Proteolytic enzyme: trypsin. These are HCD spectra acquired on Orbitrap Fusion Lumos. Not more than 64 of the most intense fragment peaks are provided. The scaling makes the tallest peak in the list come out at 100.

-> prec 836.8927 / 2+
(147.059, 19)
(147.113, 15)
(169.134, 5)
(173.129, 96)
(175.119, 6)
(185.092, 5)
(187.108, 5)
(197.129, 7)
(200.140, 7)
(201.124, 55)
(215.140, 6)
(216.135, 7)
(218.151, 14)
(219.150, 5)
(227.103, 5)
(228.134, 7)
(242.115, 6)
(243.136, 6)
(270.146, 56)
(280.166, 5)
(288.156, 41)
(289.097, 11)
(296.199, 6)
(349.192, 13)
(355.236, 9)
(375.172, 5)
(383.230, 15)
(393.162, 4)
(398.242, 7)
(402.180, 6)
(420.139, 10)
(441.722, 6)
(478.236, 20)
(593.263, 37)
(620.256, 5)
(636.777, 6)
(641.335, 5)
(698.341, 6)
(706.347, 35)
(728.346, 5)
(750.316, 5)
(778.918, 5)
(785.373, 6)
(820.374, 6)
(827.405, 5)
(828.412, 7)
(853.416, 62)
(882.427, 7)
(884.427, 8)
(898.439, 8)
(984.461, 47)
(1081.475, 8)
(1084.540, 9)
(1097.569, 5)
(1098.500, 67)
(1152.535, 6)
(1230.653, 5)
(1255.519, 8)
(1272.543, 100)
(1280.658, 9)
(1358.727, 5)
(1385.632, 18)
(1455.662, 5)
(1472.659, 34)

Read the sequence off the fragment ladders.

The precursor's neutral mass is 1671.771 Da, given m/z 836.8927 and charge 2+.

y ladder from the C-terminus, baseline water + proton = 19.018:
y1 147.113: +128.095 = K
y2 218.151: +71.038 = A
y3 349.192: +131.041 = M
y4 478.236: +129.044 = E
y5 593.263: +115.027 = D
y6 706.347: +113.084 = L/I
y7 853.416: +147.069 = F
y8 984.461: +131.045 = M
y9 1098.500: +114.039 = N
y? 1272.543: +174.043 = unidentified residues
y? 1385.632: +113.089 = L/I
y? 1472.659: +87.027 = S
MH+ exceeds the last y ion by 200.12, corresponding to a mass that would fit L/I + S, or T + V

b series read N-terminus first; origin at a proton (1.007):
b2 201.124: +200.117 = a mass that would fit L/I + S, or T + V
b3 288.156: +87.032 = S
b? 820.374: +532.218 = unidentified residues

Sequence with mass gaps: [200.117]SL[174.043]NMFLDEMAK. Mass does not tell L from I, so L stands for either.

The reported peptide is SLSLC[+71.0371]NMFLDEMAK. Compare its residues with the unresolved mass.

200.117: SL, 200.116 by calculation
174.043: C[+71.0371], 174.046 by calculation
The whole peptide comes to 1671.767 Da, against 1671.771 measured.

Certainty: 0.90
Peaks accounted for:
mz,ion
147.113,y1
218.151,y2
349.192,y3
478.236,y4
593.263,y5
706.347,y6
853.416,y7
984.461,y8
1098.500,y9
1272.543,y10
636.777,y10²⁺
1385.632,y11
1472.659,y12
201.124,b2
288.156,b3
820.374,b7
200.140,y2-H2O
1081.475,y9-NH3
1255.519,y10-NH3
270.146,b3-H2O
383.230,b4-H2O
173.129,a2
289.097,int(C[+71.0371]N)
375.172,int(SLC[+71.0371])
393.162,int(NMF)
402.180,int(LC[+71.0371]N)
420.139,int(C[+71.0371]NM)